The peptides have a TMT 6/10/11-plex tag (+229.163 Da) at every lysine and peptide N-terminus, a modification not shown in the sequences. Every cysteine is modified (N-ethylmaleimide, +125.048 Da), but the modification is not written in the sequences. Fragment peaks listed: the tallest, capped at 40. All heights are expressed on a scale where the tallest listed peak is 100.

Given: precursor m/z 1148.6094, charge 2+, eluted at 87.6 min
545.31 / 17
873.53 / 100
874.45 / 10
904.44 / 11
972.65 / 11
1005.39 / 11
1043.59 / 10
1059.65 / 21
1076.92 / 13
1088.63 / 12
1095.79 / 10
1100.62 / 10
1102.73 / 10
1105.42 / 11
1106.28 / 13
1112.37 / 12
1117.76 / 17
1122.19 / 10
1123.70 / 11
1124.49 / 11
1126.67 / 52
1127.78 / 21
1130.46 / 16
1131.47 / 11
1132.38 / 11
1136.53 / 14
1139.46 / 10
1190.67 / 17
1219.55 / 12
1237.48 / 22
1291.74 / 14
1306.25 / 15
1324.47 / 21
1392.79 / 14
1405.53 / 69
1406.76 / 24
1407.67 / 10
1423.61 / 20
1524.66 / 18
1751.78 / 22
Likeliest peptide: TVDCMTTMSVPSTLVK [90%]
Mods: only the fixed ones
Error: +4.9 ppm
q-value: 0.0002
Protein: WD repeat and FYVE domain-containing protein 3 (Wdfy3, Q6VNB8)
Protein positions: 140-155
Protein's organism: Mus musculus
Observed mass: 2295.204 Da
Peak identities: 545.31 -> b3, 873.53 -> y6, 874.45 -> y6 13C, 904.44 -> b5, 972.65 -> y7, 1005.39 -> b6, 1059.65 -> y8, 1139.46 -> parent-H2O++, 1190.67 -> y9, 1219.55 -> b8-H2O, 1237.48 -> b8, 1291.74 -> y10, 1324.47 -> b9, 1392.79 -> y11, 1405.53 -> b10-H2O, 1423.61 -> b10, 1751.78 -> y13

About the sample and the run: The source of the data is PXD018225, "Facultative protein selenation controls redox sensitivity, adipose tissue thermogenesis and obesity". Origin (species): Mus musculus. Proteolysis was carried out with trypsin. Instrument: LTQ Orbitrap Velos, CID. The fragment scans are low resolution (about ±0.5 m/z).